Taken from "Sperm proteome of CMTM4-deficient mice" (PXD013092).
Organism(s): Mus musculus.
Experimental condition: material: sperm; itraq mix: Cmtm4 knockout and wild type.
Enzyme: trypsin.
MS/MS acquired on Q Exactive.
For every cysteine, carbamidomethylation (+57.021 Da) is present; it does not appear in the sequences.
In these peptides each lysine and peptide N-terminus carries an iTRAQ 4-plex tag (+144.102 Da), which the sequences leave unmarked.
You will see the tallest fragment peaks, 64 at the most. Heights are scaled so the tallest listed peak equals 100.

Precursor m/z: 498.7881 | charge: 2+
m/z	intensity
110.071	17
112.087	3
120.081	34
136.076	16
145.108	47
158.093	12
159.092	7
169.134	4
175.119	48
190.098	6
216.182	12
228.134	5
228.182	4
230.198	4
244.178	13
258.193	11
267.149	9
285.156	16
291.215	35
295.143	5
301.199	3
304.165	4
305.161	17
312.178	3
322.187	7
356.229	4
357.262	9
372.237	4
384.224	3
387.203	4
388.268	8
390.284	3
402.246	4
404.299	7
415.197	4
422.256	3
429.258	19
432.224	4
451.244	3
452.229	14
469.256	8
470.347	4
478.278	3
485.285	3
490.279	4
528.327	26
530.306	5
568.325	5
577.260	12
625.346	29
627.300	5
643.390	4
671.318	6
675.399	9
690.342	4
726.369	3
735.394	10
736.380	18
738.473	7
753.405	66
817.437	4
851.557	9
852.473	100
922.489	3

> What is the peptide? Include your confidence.
VQGVFFR
Certainty: very high

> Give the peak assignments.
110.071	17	unassigned
112.087	3	Imm-R-NH3
120.081	34	Imm-F
136.076	16	unassigned
145.108	47	intact tag
158.093	12	y1-NH3
159.092	7	unassigned
169.134	4	unassigned
175.119	48	y1
190.098	6	unassigned
216.182	12	a1
228.134	5	unassigned
228.182	4	unassigned
230.198	4	unassigned
244.178	13	b1
258.193	11	unassigned
267.149	9	int(FF-CO)
285.156	16	int(QGV)
291.215	35	unassigned
295.143	5	int(FF)
301.199	3	unassigned
304.165	4	int(GVF)
305.161	17	y2-NH3
312.178	3	unassigned
322.187	7	y2
356.229	4	unassigned
357.262	9	unassigned
372.237	4	b2
384.224	3	unassigned
387.203	4	unassigned
388.268	8	unassigned
390.284	3	unassigned
402.246	4	unassigned
404.299	7	unassigned
415.197	4	unassigned
422.256	3	unassigned
429.258	19	b3
432.224	4	int(QGVF)
451.244	3	y3-H2O
452.229	14	y3-NH3
469.256	8	y3
470.347	4	unassigned
478.278	3	unassigned
485.285	3	unassigned
490.279	4	parent-NH3 2+
528.327	26	b4
530.306	5	unassigned
568.325	5	y4
577.260	12	unassigned
625.346	29	y5
627.300	5	unassigned
643.390	4	unassigned
671.318	6	unassigned
675.399	9	b5
690.342	4	unassigned
726.369	3	unassigned
735.394	10	unassigned
736.380	18	y6-NH3
738.473	7	unassigned
753.405	66	y6
817.437	4	unassigned
851.557	9	unassigned
852.473	100	unassigned
922.489	3	unassigned

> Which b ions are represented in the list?
b1, b2, b3, b4 and b5.

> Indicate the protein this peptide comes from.
Acylphosphatase-1 (Acyp1, P56376), residues 18 to 24.

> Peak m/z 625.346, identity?
The peak at m/z 625.346 comes from y5, that is, the last 5 residues (GVFFR), charge 1+.

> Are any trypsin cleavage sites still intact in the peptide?
The peptide contains none.